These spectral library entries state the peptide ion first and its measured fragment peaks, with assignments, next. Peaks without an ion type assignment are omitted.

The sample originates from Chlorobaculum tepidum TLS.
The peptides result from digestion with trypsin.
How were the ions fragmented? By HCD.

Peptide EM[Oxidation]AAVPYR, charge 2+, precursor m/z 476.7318
259.075 : 0.482 [b2-H2O+]
277.085 : 0.115 [b2+]
330.112 : 0.635 [b3-H2O+]
401.150 : 0.097 [b4-H2O+]
418.208 : 0.201 [y3-NH3+]
435.235 : 1.000 [y3+]
534.305 : 0.366 [y4+]
605.340 : 0.243 [y5+]
676.377 : 0.878 [y6+]
Chance of being right: 0.99

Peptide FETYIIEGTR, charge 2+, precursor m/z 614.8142
237.123 : 0.218 [internal TY-CO]
249.123 : 0.622 [a2+]
265.118 : 0.154 [internal TY]
277.118 : 0.629 [b2+]
333.188 : 0.264 [y3+]
360.156 : 0.215 [b3-H2O+]
378.166 : 0.100 [b3+]
462.230 : 0.274 [y4+]
575.315 : 0.712 [y5+]
688.399 : 0.646 [y6+]
851.461 : 0.387 [y7+]
952.509 : 1.000 [y8+]
1081.547 : 0.186 [y9+]
Chance of being right: 0.99

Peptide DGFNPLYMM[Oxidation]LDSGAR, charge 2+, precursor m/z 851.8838
320.123 : 0.131 [b3+]
390.209 : 0.386 [y4+]
618.326 : 0.139 [y6+]
635.304 : 0.142 [y11++]
701.361 : 0.176 [y7-CH4SO+]
765.356 : 0.170 [y7+]
832.398 : 0.514 [y8-CH4SO+]
896.395 : 0.300 [y8+]
995.461 : 0.665 [y9-CH4SO+]
1059.459 : 0.280 [y9+]
1205.598 : 1.000 [y11-CH4SO+]
1269.596 : 0.368 [y11+]
Chance of being right: 0.95

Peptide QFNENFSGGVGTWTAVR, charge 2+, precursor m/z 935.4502
226.083 : 0.091 [internal NE-H2O]
244.093 : 0.137 [internal NE]
248.139 : 0.175 [a2+]
258.125 : 0.078 [b2-H2O+]
259.108 : 0.143 [b2-NH3+]
276.133 : 0.085 [b2+]
373.151 : 0.280 [b3-NH3+]
390.178 : 0.092 [b3+]
446.272 : 0.143 [y4+]
632.348 : 0.130 [y5+]
763.307 : 0.116 [b6-NH3+]
790.420 : 0.468 [y7+]
889.491 : 0.108 [y8+]
926.448 : 0.121 [prec-H2O++]
946.513 : 0.179 [y9+]
1003.532 : 0.515 [y10+]
1090.564 : 1.000 [y11+]
1237.633 : 0.426 [y12+]
1351.676 : 0.397 [y13+]
1480.714 : 0.165 [y14+]
1594.762 : 0.220 [y15+]
Chance of being right: 0.99

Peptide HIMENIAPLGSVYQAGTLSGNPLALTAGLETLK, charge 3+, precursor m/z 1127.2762
183.149 : 0.178 [internal PL-CO]
201.123 : 0.092 [internal LS]
211.144 : 0.124 [internal PL]
223.155 : 0.139 [a2+]
251.150 : 0.234 [b2+]
260.196 : 0.083 [y2+]
282.181 : 0.141 [internal IAP]
292.129 : 0.195 [internal YQ]
355.197 : 0.086 [internal PLGS]
361.244 : 0.132 [y3+]
625.276 : 0.128 [b5+]
660.390 : 0.240 [y6+]
710.361 : 0.165 [a6+]
731.431 : 0.211 [y7+]
738.359 : 0.433 [b6+]
809.397 : 1.000 [b7+]
832.476 : 0.254 [y8+]
945.560 : 0.236 [y9+]
1016.597 : 0.282 [y10+]
1019.528 : 0.133 [b9+]
1076.550 : 0.107 [b10+]
1145.579 : 0.227 [b11-H2O+]
1163.582 : 0.158 [b11+]
1226.735 : 0.508 [y12+]
1244.644 : 0.144 [b12-H2O+]
1262.651 : 0.152 [b12+]
1340.766 : 0.117 [y13+]
1397.792 : 0.180 [y14+]
1425.704 : 0.135 [b13+]
1484.831 : 0.311 [y15+]
1597.920 : 0.105 [y16+]
Chance of being right: 0.90